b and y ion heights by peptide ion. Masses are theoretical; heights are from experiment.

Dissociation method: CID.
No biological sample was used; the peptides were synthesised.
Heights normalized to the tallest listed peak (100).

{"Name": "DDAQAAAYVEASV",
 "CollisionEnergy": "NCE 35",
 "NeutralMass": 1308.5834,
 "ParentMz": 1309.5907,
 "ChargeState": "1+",
 "data": [[430.157,1,"b4"],[572.231,4,"b6"],[643.268,13,"b7"],[667.330,5,"y6"],[738.367,4,"y7"],[806.332,33,"b8"],[809.404,5,"y8"],[880.441,2,"y9"],[905.400,45,"b9"],[1034.443,56,"b10"],[1105.480,100,"b11"],[1192.512,80,"b12"]]}

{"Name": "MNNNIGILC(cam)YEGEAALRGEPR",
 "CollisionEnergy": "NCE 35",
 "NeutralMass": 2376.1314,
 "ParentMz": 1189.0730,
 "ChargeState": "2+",
 "data": [[360.134,1,"b3"],[401.214,2,"y3"],[458.236,11,"y4"],[474.177,5,"b4"],[528.283,4,"y10^2"],[587.261,7,"b5"],[592.805,5,"y11^2"],[614.337,5,"y5"],[644.282,4,"b6"],[727.421,5,"y6"],[757.366,6,"b7"],[798.458,4,"y7"],[810.894,9,"y14^2"],[867.436,7,"y15^2"],[869.495,53,"y8"],[870.450,18,"b8"],[895.946,19,"y16^2"],[952.488,26,"y17^2"],[960.459,2,"b17^2"],[998.538,5,"y9"],[1009.510,15,"y18^2"],[1030.481,5,"b9"],[1053.491,4,"b19^2"],[1055.559,100,"y10"],[1066.531,26,"y19^2"],[1102.017,2,"b20^2"],[1123.553,10,"y20^2"],[1193.544,2,"b10"],[1322.587,9,"b11"],[1347.665,7,"y12"],[1507.696,5,"y13"],[1508.651,6,"b13"],[1579.688,4,"b14"],[1620.780,8,"y14"],[1650.725,1,"b15"],[1733.864,2,"y15"],[1790.885,4,"y16"],[1903.969,2,"y17"],[1919.910,10,"b17"],[1976.932,8,"b18"]]}

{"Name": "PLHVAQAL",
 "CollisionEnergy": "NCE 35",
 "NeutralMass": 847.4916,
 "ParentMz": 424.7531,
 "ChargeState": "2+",
 "data": [[132.102,12,"y1"],[203.139,29,"y2"],[211.144,3,"b2"],[323.687,23,"b6^2"],[331.198,10,"y3"],[348.203,10,"b3"],[359.206,100,"b7^2"],[376.227,6,"y7^2"],[402.235,30,"y4"],[447.271,22,"b4"],[501.303,5,"y5"],[518.309,16,"b5"],[638.362,2,"y6"],[646.367,54,"b6"],[717.404,48,"b7"],[751.446,2,"y7"]]}

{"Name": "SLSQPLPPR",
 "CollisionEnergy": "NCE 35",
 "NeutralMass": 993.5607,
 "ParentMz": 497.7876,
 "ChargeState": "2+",
 "data": [[175.119,8,"y1"],[201.123,15,"b2"],[272.172,18,"y2"],[288.155,6,"b3"],[290.184,7,"y5^2"],[354.214,4,"y6^2"],[369.224,61,"y3"],[397.730,15,"y7^2"],[416.214,21,"b4"],[454.272,3,"y8^2"],[482.309,12,"y4"],[513.267,2,"b5"],[579.361,100,"y5"],[626.351,32,"b6"],[707.420,4,"y6"],[723.404,4,"b7"],[794.452,14,"y7"],[820.456,3,"b8"]]}

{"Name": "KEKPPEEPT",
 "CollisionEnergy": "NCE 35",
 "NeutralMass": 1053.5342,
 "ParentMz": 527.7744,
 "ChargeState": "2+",
 "data": [[217.118,68,"y2"],[258.145,7,"b2"],[290.676,5,"b5^2"],[355.198,5,"b6^2"],[386.240,26,"b3"],[399.206,4,"y7^2"],[463.727,7,"y8^2"],[468.245,26,"b8^2"],[475.203,2,"y4"],[483.293,14,"b4"],[572.256,9,"y5"],[669.309,100,"y6"],[709.388,30,"b6"],[797.404,28,"y7"],[838.430,93,"b7"],[926.447,51,"y8"]]}

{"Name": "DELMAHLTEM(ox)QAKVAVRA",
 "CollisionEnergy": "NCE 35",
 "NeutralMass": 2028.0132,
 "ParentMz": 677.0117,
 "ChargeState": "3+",
 "data": [[208.634,3,"y4^2"],[245.077,26,"b2"],[246.156,6,"y2"],[322.216,6,"y6^2"],[345.224,6,"y3"],[358.161,29,"b3"],[416.262,20,"y4"],[421.764,6,"y8^2"],[456.218,6,"b8^2"],[489.201,9,"b4"],[495.282,23,"y9^2"],[515.330,37,"y5"],[520.740,6,"b9^2"],[559.803,14,"y10^2"],[560.238,11,"b5"],[594.257,17,"b10^2"],[610.327,60,"y11^2"],[643.425,40,"y6"],[658.286,89,"b11^2"],[666.869,77,"y12^2"],[693.805,6,"b12^2"],[697.297,23,"b6"],[714.462,17,"y7"],[735.398,100,"y13^2"],[757.853,14,"b13^2"],[770.917,97,"y14^2"],[807.387,14,"b14^2"],[810.381,23,"b7"],[836.437,69,"y15^2"],[842.521,11,"y8"],[892.979,26,"y16^2"],[911.429,9,"b8"],[957.500,6,"y17^2"],[970.490,11,"b17^2"],[989.556,6,"y9"],[1040.472,11,"b9"],[1187.507,3,"b10"],[1219.646,3,"y11"],[1386.603,6,"b12"]]}

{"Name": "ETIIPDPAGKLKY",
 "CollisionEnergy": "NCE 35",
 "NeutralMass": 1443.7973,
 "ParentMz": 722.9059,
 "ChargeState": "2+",
 "data": [[310.176,3,"y2"],[344.182,15,"b3"],[388.737,1,"y7^2"],[423.260,2,"y3"],[457.266,16,"b4"],[494.777,10,"y9^2"],[551.355,4,"y4"],[607.861,2,"y11^2"],[608.377,4,"y5"],[632.369,12,"b12^2"],[658.385,3,"y12^2"],[669.345,7,"b6"],[679.414,2,"y6"],[776.466,51,"y7"],[891.493,3,"y8"],[988.546,100,"y9"],[1022.552,2,"b10"],[1101.630,8,"y10"],[1135.636,7,"b11"]]}

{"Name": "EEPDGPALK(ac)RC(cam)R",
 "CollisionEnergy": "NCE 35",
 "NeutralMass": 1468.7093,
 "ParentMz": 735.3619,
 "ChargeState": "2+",
 "data": [[491.251,6,"y3"],[500.279,100,"y8^2"],[606.319,18,"y10^2"],[661.356,3,"y4"],[670.841,14,"y11^2"],[696.284,2,"b7"]]}

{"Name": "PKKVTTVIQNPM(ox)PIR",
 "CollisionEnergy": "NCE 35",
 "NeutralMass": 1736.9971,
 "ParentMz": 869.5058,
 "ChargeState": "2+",
 "data": [[354.250,9,"b3"],[385.256,14,"y3"],[453.318,18,"b4"],[554.366,14,"b5"],[629.344,45,"y5"],[655.414,18,"b6"],[725.908,9,"b13^2"],[743.387,59,"y6"],[754.482,91,"b7"],[756.932,73,"y13^2"],[820.979,18,"y14^2"],[984.530,100,"y8"],[995.625,59,"b9"],[1083.598,32,"y9"],[1109.668,45,"b10"],[1184.646,41,"y10"],[1285.693,73,"y11"],[1353.756,9,"b12"],[1384.762,32,"y12"],[1512.857,9,"y13"],[1563.893,14,"b14"]]}

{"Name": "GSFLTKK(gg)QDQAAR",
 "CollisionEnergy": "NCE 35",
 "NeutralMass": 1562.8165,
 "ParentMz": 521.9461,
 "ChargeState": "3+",
 "data": [[175.119,4,"y1"],[246.156,2,"y2"],[292.129,8,"b3"],[317.193,5,"y3"],[344.672,1,"y6^2"],[405.213,7,"b4"],[438.751,2,"b7^2"],[445.252,15,"y4"],[465.741,9,"y7^2"],[502.780,19,"b8^2"],[506.261,8,"b5"],[529.789,15,"y8^2"],[560.279,23,"y5"],[580.313,100,"y9^2"],[624.323,3,"b10^2"],[636.855,87,"y10^2"],[688.337,5,"y6"],[695.360,49,"b12^2"],[710.389,31,"y11^2"],[930.475,2,"y7"]]}

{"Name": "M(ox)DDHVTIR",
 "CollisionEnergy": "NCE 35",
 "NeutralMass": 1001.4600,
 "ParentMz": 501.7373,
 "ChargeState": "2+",
 "data": [[175.119,17,"y1"],[263.070,17,"b2"],[288.203,13,"y2"],[313.193,22,"y5^2"],[370.706,70,"y6^2"],[378.097,17,"b3"],[389.251,100,"y3"],[428.220,9,"y7^2"],[488.319,65,"y4"],[515.155,22,"b4"],[614.224,35,"b5"],[625.378,57,"y5"],[715.272,9,"b6"],[740.405,35,"y6"],[828.356,13,"b7"],[855.432,9,"y7"]]}